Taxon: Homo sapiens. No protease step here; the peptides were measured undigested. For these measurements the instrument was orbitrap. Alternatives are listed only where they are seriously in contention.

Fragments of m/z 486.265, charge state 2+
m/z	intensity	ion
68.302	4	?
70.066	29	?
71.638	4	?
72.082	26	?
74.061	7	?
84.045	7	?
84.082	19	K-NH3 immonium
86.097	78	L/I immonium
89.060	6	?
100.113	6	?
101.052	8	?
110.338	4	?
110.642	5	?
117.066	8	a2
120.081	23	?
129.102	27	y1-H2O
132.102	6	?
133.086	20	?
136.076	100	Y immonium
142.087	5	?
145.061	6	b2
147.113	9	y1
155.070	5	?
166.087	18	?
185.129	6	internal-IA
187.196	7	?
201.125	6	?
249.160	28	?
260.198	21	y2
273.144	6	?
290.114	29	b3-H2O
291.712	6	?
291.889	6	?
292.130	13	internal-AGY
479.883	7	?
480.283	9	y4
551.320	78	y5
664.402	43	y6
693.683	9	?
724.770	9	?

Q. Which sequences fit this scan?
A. GSYIAGYLK - confident